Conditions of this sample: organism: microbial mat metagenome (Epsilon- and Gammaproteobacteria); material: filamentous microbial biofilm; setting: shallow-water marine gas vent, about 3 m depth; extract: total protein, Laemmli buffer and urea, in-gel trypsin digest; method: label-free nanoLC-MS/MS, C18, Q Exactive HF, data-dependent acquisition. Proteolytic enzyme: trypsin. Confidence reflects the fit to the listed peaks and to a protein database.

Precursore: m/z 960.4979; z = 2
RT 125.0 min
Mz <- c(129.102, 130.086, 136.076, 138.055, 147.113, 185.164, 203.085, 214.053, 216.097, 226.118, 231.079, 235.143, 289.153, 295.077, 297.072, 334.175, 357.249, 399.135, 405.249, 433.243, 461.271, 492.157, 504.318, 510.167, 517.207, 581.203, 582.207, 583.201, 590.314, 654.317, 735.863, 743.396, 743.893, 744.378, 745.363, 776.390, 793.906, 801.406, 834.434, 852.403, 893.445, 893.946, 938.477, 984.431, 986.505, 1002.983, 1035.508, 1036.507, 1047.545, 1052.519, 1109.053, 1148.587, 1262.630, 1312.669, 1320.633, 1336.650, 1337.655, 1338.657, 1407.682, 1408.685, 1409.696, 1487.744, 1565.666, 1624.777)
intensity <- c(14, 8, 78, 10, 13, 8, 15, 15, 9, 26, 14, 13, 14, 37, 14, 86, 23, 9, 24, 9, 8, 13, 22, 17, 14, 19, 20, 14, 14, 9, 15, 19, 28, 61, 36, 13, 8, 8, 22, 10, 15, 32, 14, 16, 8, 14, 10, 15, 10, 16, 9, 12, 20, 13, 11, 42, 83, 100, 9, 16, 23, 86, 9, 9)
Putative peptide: IGYVPQNTNVNTDFPIK
Est. probability: 0.99
Chemical formula: C87H134N22O27; Theoretical neutral mass: 1918.9789 Da; Mass error: +1.2 ppm; Backbone bonds with an ion: 9 of 16; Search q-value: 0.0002; Observed mass: 1918.981 Da
Ions assigned: 129.102 y1-H2O | 130.086 y1-NH3 | 136.076 Y immonium | 147.113 y1 | 334.175 b3 | 357.249 y3 | 405.249 a4 | 433.243 b4 | 504.318 y4 | 654.317 int PQNTNV | 735.863 y13-NH3(2+) | 744.378 y13(2+) | 793.906 y14(2+) | 834.434 y7 | 1047.545 y9 | 1148.587 y10 | 1262.630 y11 | 1487.744 y13